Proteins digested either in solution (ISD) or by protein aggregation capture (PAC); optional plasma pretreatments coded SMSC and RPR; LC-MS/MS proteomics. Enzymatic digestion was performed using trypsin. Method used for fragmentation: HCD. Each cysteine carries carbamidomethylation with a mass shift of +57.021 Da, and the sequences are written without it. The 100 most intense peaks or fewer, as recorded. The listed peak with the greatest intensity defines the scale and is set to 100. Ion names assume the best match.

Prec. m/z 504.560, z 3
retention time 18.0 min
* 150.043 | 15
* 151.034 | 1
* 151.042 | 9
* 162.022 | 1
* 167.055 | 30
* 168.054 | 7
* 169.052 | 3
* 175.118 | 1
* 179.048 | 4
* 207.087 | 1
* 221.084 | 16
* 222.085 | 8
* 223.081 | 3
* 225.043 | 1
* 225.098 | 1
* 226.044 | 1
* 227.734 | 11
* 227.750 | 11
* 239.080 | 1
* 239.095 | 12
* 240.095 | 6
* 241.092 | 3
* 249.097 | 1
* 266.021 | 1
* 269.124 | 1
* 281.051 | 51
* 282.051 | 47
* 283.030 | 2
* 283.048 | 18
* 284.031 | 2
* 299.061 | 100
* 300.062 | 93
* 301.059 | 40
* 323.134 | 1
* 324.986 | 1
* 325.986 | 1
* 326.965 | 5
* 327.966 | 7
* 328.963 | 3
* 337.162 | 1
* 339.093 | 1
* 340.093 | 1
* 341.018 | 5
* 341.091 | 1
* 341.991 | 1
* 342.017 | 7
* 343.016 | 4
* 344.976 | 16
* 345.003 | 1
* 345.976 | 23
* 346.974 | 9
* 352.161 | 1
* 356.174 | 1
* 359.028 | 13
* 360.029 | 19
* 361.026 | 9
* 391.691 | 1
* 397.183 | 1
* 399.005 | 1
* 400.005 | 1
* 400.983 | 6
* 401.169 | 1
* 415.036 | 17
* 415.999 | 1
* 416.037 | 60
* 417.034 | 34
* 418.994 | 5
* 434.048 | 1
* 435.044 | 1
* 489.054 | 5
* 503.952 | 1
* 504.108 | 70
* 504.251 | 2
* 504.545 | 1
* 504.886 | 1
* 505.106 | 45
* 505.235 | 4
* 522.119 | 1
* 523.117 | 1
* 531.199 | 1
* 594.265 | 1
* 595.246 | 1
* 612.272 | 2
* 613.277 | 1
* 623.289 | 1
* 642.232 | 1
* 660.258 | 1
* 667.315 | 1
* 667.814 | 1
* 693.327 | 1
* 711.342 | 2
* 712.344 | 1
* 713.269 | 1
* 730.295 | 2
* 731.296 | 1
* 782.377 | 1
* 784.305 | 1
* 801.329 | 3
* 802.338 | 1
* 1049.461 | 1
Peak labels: 179.048: y1 | 531.199: y4 | 730.295: y6 | 801.329: y7 | 401.169: y7++ | 269.124: b3 | 397.183: b5 | 612.272: b8 | 711.342: b9 | 782.377: b10 | 667.315: b15++ | 642.232: y5-NH3 | 713.269: y6-NH3 | 784.305: y7-NH3 | 594.265: b8-H2O | 595.246: b8-NH3 | 693.327: b9-H2O | 613.277: b8 13C | 667.814: b15++ 13C | 712.344: b9 13C | 731.296: y6 13C | 802.338: y7 13C
Peptide call: GPNGASAGVAAQHSQC
Probability: 55%
Observed mass: 1510.658 Da